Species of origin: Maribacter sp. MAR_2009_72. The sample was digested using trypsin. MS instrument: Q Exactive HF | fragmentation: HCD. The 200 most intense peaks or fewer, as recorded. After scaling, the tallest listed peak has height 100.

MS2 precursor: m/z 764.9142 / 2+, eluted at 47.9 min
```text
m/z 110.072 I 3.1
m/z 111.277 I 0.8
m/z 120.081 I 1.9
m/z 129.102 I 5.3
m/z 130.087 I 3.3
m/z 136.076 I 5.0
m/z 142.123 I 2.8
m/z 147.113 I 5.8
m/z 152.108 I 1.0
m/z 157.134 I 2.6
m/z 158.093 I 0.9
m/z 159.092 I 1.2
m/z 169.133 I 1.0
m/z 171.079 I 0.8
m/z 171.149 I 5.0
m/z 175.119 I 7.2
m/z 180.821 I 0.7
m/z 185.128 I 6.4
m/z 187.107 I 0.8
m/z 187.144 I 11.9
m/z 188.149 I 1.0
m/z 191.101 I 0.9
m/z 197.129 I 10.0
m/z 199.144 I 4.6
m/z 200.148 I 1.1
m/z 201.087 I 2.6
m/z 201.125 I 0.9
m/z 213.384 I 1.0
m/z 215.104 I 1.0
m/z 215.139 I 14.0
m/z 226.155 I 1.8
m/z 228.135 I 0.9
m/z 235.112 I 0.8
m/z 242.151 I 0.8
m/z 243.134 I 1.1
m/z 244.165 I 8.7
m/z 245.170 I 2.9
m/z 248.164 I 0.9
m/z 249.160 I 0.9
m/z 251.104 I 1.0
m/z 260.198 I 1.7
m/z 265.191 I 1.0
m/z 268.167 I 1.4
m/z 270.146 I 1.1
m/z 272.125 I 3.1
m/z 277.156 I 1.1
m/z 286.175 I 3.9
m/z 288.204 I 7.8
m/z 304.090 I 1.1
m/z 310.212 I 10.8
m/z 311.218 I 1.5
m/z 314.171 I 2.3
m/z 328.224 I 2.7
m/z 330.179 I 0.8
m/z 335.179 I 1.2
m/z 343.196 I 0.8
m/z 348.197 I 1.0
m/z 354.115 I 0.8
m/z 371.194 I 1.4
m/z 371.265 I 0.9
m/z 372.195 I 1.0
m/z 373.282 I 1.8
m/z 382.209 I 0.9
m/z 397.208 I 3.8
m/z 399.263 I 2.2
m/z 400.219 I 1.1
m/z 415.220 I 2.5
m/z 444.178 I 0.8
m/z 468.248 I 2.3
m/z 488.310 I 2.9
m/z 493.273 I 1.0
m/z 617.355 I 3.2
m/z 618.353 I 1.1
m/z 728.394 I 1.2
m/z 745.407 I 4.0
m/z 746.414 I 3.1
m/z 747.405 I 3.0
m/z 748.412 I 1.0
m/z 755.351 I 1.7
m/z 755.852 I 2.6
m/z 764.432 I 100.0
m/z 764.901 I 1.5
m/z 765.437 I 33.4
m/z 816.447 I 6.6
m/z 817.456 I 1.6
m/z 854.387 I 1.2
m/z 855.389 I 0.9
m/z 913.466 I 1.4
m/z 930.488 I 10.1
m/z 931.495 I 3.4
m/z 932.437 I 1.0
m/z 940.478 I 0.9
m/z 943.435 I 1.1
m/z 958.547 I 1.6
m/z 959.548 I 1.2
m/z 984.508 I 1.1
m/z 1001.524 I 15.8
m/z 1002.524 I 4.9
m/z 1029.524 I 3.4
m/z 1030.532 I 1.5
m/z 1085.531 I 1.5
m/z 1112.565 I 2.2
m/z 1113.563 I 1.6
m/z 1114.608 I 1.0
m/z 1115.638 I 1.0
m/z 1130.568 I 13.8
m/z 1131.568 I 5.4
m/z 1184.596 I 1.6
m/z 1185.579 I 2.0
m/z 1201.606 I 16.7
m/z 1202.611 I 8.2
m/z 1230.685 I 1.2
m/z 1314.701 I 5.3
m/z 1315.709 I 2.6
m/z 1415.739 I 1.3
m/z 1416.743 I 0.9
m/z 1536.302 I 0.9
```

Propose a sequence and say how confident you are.
ITIAEANAQEDLIK [99%]

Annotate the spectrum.
147.113 [y1+] | 260.198 [y2+] | 373.282 [y3+] | 488.310 [y4+] | 617.355 [y5+] | 745.407 [y6+] | 816.447 [y7+] | 930.488 [y8+] | 1001.524 [y9+] | 1130.568 [y10+] | 1201.606 [y11+] | 1314.701 [y12+] | 1415.739 [y13+] | 215.139 [b2+] | 328.224 [b3+] | 399.263 [b4+] | 129.102 [y1-H2O+] | 130.087 [y1-NH3+] | 728.394 [y6-NH3+] | 400.219 [y7-NH3++] | 913.466 [y8-NH3+] | 984.508 [y9-NH3+] | 1112.565 [y10-H2O+] | 1184.596 [y11-NH3+] | 197.129 [b2-H2O+] | 310.212 [b3-H2O+] | 187.144 [a2+] | 371.265 [a4+] | 157.134 [internal IA-CO] | 185.128 [internal IA] | 201.087 [internal AE] | 268.167 [internal TIA-H2O] | 272.125 [internal AEA] | 286.175 [internal TIA] | 314.171 [internal IAE] | 415.220 [internal TIAE] | 188.149 [a2+ iso1] | 311.218 [b3-H2O+ iso1] | 618.353 [y5+ iso1] | 746.414 [y6+ iso1] | 817.456 [y7+ iso1] | 931.495 [y8+ iso1] | 1002.524 [y9+ iso1] | 1113.563 [y10-H2O+ iso1] | 1131.568 [y10+ iso1] | 1202.611 [y11+ iso1] | 1315.709 [y12+ iso1] | 1416.743 [y13+ iso1]

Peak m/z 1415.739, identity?
The peak at m/z 1415.739 comes from y13+, that is, the last 13 residues (TIAEANAQEDLIK), charge 1+.

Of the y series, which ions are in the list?
y1, y2, y3, y4, y5, y6, y7, y8, y9, y10, y11, y12 and y13.